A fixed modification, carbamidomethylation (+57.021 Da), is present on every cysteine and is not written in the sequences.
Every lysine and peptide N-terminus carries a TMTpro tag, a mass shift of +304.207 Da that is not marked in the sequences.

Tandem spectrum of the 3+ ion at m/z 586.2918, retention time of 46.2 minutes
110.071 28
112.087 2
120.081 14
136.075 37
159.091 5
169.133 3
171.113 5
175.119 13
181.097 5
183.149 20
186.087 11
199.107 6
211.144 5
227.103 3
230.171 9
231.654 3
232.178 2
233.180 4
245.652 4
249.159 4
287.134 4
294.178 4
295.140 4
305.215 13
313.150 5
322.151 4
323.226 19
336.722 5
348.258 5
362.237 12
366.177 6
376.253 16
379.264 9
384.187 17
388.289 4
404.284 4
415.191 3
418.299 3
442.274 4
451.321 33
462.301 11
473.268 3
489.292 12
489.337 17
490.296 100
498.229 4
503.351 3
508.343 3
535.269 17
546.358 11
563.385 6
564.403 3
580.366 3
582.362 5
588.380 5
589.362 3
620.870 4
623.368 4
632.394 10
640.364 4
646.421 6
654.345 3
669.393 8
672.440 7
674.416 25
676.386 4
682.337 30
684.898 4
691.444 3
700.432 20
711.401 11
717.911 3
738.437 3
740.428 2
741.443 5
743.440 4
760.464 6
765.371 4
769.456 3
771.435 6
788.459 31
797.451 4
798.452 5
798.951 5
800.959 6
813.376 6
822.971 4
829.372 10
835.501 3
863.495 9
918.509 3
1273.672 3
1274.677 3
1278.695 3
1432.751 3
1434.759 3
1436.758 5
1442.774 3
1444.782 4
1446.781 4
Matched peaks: 451.321 -> y1 +K; 582.362 -> y2 +M; 669.393 -> y3 +S; 740.428 -> y4 +A; 797.451 -> y5 +G; 535.269 -> b2 +DD; 682.337 -> b3 +F; 829.372 -> b4 +M[Oxidation]; 765.371 -> b4-CH4SO; 654.345 -> a3; 120.081 -> Imm-F; 305.215 -> cleaved tag
What it could be: {"DDFM[Oxidation]MGASMK": 0.80, "DDFMM[Oxidation]GASMK": 0.10}
These differ only in where the modification sits.
Protein match: RRP15-like protein (RRP15, Q9Y3B9)
Position in protein: 251-260

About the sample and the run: This one is from Homo sapiens. Cell lysis in 8 M urea/EPPS, reduction (TCEP), alkylation (iodoacetamide), chloroform-methanol precipitation, Lys-C/trypsin digestion, TMTpro/TMTproD labelling with bridge channel, pooling, Sep-Pak desalting; Orbitrap Exploris 480 / Eclipse LC-MS/MS. Proteins were proteolysed with trypsin. Peptides were fragmented with HCD.